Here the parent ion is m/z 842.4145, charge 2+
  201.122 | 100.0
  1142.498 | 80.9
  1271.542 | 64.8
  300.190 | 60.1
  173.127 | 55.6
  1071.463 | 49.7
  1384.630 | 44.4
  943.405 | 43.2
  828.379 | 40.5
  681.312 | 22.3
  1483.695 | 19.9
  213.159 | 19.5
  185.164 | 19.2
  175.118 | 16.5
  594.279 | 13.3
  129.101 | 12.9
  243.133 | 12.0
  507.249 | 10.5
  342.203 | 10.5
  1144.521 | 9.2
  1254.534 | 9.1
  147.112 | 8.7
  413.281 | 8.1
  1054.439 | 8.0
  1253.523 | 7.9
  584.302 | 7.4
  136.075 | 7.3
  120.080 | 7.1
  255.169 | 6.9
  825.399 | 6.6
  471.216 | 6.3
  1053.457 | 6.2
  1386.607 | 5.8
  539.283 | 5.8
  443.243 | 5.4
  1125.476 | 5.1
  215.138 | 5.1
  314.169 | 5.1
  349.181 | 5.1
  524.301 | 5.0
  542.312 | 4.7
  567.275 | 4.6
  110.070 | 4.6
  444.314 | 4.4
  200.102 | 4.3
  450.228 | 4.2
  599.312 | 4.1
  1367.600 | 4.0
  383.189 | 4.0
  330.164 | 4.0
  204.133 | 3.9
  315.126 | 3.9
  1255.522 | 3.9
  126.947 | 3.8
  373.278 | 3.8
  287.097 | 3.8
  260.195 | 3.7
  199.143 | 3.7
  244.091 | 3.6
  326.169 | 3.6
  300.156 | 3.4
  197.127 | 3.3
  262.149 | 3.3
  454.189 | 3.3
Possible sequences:
#1 TVVLEAQDFSSGTSSR | firm, 99%
Modified residues: none | Elemental formula: C70H114N20O28 | Bonds covered: 14 of 15 | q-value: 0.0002 | Observed mass: 1682.814 Da
Fragment assignments:
  201.122 | 100.0 = b2
  1142.498 | 80.9 = y11
  1271.542 | 64.8 = y12
  300.190 | 60.1 = b3
  173.127 | 55.6 = a2
  1071.463 | 49.7 = y10
  1384.630 | 44.4 = y13
  943.405 | 43.2 = y9
  828.379 | 40.5 = y8
  681.312 | 22.3 = y7
  1483.695 | 19.9 = y14
  213.159 | 19.5 = int VL
  185.164 | 19.2 = int VL-CO
  175.118 | 16.5 = y1
  594.279 | 13.3 = y6
  129.101 | 12.9 = none
  243.133 | 12.0 = int LE
  507.249 | 10.5 = y5
  342.203 | 10.5 = int VLE
  1144.521 | 9.2 = none
  1254.534 | 9.1 = y12-H2O iso1
  147.112 | 8.7 = none
  413.281 | 8.1 = none
  1054.439 | 8.0 = y10-NH3
  1253.523 | 7.9 = y12-H2O
  584.302 | 7.4 = none
  136.075 | 7.3 = none
  120.080 | 7.1 = immonium F
  255.169 | 6.9 = none
  825.399 | 6.6 = none
  471.216 | 6.3 = none
  1053.457 | 6.2 = y10-H2O
  1386.607 | 5.8 = none
  539.283 | 5.8 = none
  443.243 | 5.4 = none
  1125.476 | 5.1 = y11-NH3
  215.138 | 5.1 = int LE-CO
  314.169 | 5.1 = int LEA
  349.181 | 5.1 = y3
  524.301 | 5.0 = b5-H2O
  542.312 | 4.7 = b5
  567.275 | 4.6 = none
  110.070 | 4.6 = none
  444.314 | 4.4 = none
  200.102 | 4.3 = int AQ
  450.228 | 4.2 = y4
  599.312 | 4.1 = none
  1367.600 | 4.0 = y13-NH3
  383.189 | 4.0 = none
  330.164 | 4.0 = none
  204.133 | 3.9 = none
  315.126 | 3.9 = int AQD
  1255.522 | 3.9 = none
  126.947 | 3.8 = none
  373.278 | 3.8 = none
  287.097 | 3.8 = none
  260.195 | 3.7 = none
  199.143 | 3.7 = int VV
  244.091 | 3.6 = int QD
  326.169 | 3.6 = none
  300.156 | 3.4 = none
  197.127 | 3.3 = none
  262.149 | 3.3 = y2
  454.189 | 3.3 = none

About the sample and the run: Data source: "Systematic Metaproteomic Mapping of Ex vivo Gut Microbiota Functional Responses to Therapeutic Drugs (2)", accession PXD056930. The proteins were cleaved with trypsin. Acquisition details: instrument Orbitrap Exploris 480, fragmentation HCD.